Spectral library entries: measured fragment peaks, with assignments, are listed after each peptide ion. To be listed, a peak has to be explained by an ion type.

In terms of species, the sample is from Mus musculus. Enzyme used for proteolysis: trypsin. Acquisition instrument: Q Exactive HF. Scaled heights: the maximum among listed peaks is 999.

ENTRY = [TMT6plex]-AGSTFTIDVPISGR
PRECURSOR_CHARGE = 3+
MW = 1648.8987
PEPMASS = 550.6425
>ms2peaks
120.081  825 = F immonium
158.092  163 = y1-NH3
175.119  196 = y1
183.149  412 = int. PI-CO
187.144  220 = int. TI-CO
201.124  43 = int. IS
211.145  138 = int. PI
215.139  82 = int. TI
229.119  82 = int. ID
230.171  496 = cleaved tag
265.159  133 = y5 2+
273.212  49 = a1
298.176  86 = int. PIS
301.208  130 = b1
302.146  171 = y3-NH3
319.173  231 = y3
330.166  40 = int. TID
358.228  42 = b2
417.266  92 = a3
432.257  163 = y4
445.261  318 = b3
511.299  44 = y5-H2O
512.283  111 = y5-NH3
518.314  210 = a4
528.299  214 = b4-H2O
529.310  999 = y5
546.310  737 = b4
594.816  79 = y11-NH3 2+
628.377  360 = y6
665.384  290 = a5
675.370  44 = b5-H2O
693.377  371 = b5
743.405  294 = y7
766.435  40 = a6
776.413  360 = b6-H2O
794.426  245 = b6
856.485  76 = y8
1022.538  142 = b8
Confidence: confident, 99%

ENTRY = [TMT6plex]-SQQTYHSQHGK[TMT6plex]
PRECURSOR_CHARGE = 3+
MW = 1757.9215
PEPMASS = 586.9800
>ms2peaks
101.072  37 = Q immonium
110.072  999 = H immonium
136.076  240 = Y immonium
195.088  44 = int. HG
225.098  53 = int. HS
230.170  623 = cleaved tag
285.682  153 = y3 2+
301.129  40 = int. YH
317.202  45 = b1
376.276  158 = y1
433.298  588 = y2
445.262  145 = b2
487.748  38 = b6 2+
531.264  47 = b7 2+
545.325  57 = a3
570.357  319 = y3
573.320  233 = b3
646.372  125 = a4
656.357  131 = b4-H2O
674.368  363 = b4
681.387  79 = y4-NH3
698.416  52 = y4
785.448  99 = y5
809.437  163 = a5
819.423  55 = b5-H2O
837.431  286 = b5
974.487  34 = b6
Confidence: confident, 99%

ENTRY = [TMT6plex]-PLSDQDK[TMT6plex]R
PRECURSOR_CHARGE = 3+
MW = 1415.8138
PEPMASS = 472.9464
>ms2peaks
101.072  50 = Q immonium
112.087  78 = R-NH3 immonium
158.093  106 = y1-NH3
175.119  371 = y1
230.170  999 = cleaved tag
258.179  21 = y2-NH3 2+
266.692  798 = y2 2+
327.224  20 = b1
379.230  26 = y4-H2O 2+
388.235  164 = y4 2+
412.312  101 = a2
440.308  179 = b2
509.329  27 = b3-H2O
515.349  90 = y2-NH3
527.341  76 = b3
532.379  80 = y2
642.367  274 = b4
885.452  116 = b6
977.523  21 = y6
Confidence: confident, 98%

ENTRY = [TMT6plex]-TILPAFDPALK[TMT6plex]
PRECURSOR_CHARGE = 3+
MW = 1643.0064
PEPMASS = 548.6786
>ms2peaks
120.081  668 = F immonium
141.102  374 = int. PA-CO
169.097  377 = int. PA
185.092  62 = int. DP-CO
211.145  14 = int. LP
213.087  67 = int. DP
230.171  431 = cleaved tag
235.108  13 = int. FD-CO
263.103  47 = int. FD
282.182  20 = int. LPA
284.125  68 = int. DPA
303.223  81 = a1
316.167  26 = int. PAF
329.228  83 = y4 2+
331.218  428 = b1
359.249  17 = y1-NH3
376.276  764 = y1
416.308  161 = a2
426.292  66 = b2-H2O
431.193  127 = int. PAFD
444.302  740 = b2
489.361  646 = y2
529.392  115 = a3
539.375  14 = b3-H2O
557.387  999 = b3
560.398  469 = y3
654.440  77 = b4
657.451  407 = y4
697.482  83 = a5
725.477  257 = b5
772.484  20 = y5
844.552  20 = a6
872.542  22 = b6
987.574  79 = b7
Confidence: confident, 99%

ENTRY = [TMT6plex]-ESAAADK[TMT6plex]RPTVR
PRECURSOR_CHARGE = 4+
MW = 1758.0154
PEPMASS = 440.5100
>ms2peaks
102.056  103 = E immonium
112.087  205 = R-NH3 immonium
115.087  129 = int. AA-CO
143.082  43 = int. AA
158.093  196 = y1-NH3
159.077  41 = int. SA
175.119  999 = y1
230.171  620 = cleaved tag
236.648  71 = y4 2+
257.161  32 = y2-NH3
274.188  77 = y2
329.221  601 = y6 3+
331.219  100 = a1
359.214  232 = b1
375.236  121 = y3
418.251  75 = a2
446.246  330 = b2
454.278  42 = y4-H2O
455.264  36 = y4-NH3
467.611  80 = y11 3+
472.288  466 = y4
484.816  70 = y6-NH3 2+
489.289  117 = a3
493.329  37 = y6 2+
499.274  34 = b3-H2O
517.283  384 = b3
588.322  237 = b4
611.364  43 = y5-NH3
613.370  42 = y9-NH3 2+
659.352  177 = b5
774.385  393 = b6
Confidence: probable, 90%

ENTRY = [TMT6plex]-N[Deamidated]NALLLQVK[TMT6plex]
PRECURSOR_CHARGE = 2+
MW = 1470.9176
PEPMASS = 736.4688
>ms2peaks
230.170  999 = cleaved tag
242.150  41 = int. LQ
299.172  94 = int. NAL
345.197  886 = b1
376.276  458 = y1
412.256  55 = int. NALL
431.247  42 = a2
459.241  187 = b2
475.345  236 = y2
502.284  149 = a3
530.277  275 = b3
586.377  70 = y3-NH3
603.405  170 = y3
615.366  182 = a4
643.361  444 = b4
716.488  226 = y4
728.452  85 = a5
756.447  377 = b5
829.573  101 = y5
869.532  203 = b6
942.653  55 = y6
997.588  130 = b7
1127.737  140 = y8
Confidence: confident, 99%